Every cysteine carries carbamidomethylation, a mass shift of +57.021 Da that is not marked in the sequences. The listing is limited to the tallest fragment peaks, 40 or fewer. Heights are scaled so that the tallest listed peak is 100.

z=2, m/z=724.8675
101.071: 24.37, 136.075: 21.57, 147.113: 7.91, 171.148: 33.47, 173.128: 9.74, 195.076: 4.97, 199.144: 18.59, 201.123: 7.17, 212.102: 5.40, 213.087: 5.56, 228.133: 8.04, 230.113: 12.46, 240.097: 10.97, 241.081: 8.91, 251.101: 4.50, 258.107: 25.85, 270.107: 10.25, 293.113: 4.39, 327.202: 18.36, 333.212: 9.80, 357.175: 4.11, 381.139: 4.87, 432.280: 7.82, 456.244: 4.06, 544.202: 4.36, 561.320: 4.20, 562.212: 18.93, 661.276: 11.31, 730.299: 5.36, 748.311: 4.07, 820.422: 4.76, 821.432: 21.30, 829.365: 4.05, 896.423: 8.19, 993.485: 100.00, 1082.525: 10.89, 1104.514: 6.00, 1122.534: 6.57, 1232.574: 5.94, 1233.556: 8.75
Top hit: VVQEPGDYEVSVK (0.99)
Modified residues: none | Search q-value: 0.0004 | Observed mass: 1447.720 Da
Peak labels:
101.071: 24.37 imm Q, 136.075: 21.57 imm Y, 147.113: 7.91 y1, 171.148: 33.47 a2, 173.128: 9.74 ?, 195.076: 4.97 ?, 199.144: 18.59 b2, 201.123: 7.17 ?, 212.102: 5.40 ?, 213.087: 5.56 ?, 228.133: 8.04 int(VQ), 230.113: 12.46 int(QE-CO), 240.097: 10.97 int(QE-H2O), 241.081: 8.91 ?, 251.101: 4.50 ?, 258.107: 25.85 int(QE), 270.107: 10.25 int(PGD), 293.113: 4.39 int(YE), 327.202: 18.36 b3, 333.212: 9.80 y3, 357.175: 4.11 int(VQE), 381.139: 4.87 ?, 432.280: 7.82 y4, 456.244: 4.06 b4, 544.202: 4.36 ?, 561.320: 4.20 y5, 562.212: 18.93 int(PGDYE), 661.276: 11.31 int(PGDYEV), 730.299: 5.36 ?, 748.311: 4.07 ?, 820.422: 4.76 ?, 821.432: 21.30 ?, 829.365: 4.05 ?, 896.423: 8.19 ?, 993.485: 100.00 y9, 1082.525: 10.89 ?, 1104.514: 6.00 y10-H2O, 1122.534: 6.57 y10, 1232.574: 5.94 y11-H2O, 1233.556: 8.75 y11-NH3

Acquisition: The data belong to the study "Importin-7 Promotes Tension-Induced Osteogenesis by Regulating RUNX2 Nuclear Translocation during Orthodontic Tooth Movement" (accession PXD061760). In terms of species, the sample is from Rattus norvegicus. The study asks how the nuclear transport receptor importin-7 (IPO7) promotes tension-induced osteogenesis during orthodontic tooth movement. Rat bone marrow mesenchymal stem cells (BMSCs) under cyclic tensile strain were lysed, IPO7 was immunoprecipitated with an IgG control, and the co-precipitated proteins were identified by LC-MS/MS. The proteins underwent trypsin digestion. The mass spectrometer was Q Exactive. These are deconvoluted peaks, so an ion of higher charge, the precursor included, can appear at its 1+ m/z.